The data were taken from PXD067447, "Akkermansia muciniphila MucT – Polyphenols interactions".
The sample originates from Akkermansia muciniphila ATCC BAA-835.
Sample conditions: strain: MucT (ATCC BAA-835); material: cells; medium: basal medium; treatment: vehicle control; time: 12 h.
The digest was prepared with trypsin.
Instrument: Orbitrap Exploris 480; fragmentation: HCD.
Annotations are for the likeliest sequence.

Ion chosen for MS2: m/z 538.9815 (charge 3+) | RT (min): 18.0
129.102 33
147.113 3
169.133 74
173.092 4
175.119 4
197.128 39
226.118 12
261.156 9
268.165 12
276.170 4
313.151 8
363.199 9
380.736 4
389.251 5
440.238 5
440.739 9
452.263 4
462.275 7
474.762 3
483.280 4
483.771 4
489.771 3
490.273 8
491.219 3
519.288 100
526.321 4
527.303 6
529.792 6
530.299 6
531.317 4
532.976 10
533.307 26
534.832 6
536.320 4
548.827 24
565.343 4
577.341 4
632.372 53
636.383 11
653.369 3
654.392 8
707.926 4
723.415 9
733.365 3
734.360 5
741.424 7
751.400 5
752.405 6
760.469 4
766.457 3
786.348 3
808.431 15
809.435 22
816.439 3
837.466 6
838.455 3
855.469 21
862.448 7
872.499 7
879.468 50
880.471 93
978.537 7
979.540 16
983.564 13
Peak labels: 175.12 -> y1+ +R, 276.17 -> y2+ +T, 363.20 -> y3+ +S, 519.29 -> y5+ +GV, 632.37 -> y6+ +L, 760.47 -> y7+ +K, 380.74 -> y7++, 707.93 -> y13++, 654.39 -> b6+, 741.42 -> b7+ +S, 855.47 -> b8+ +N, 983.56 -> b9+ +K, 548.83 -> b10++ +L, 577.34 -> b11++ +G, 452.26 -> b4-H2O+, 565.34 -> b5-H2O+, 636.38 -> b6-H2O+, 723.42 -> b7-H2O+, 837.47 -> b8-H2O+, 483.28 -> b9-H2O++, 483.77 -> b9-NH3++, 173.09 -> a2+, 532.98 -> precursor-H2O+++, 533.31 -> precursor-NH3+++
Call: EALRLASNKLGVSTR (high)
Modifications: none
Formula: C68H123N23O22
Monoisotopic mass: 1613.9213 Da
Intensity explained: 40%
Source protein: Large ribosomal subunit protein uL16 (rplP, B2UMT2)
Position in protein: 117-131
Organism: Akkermansia muciniphila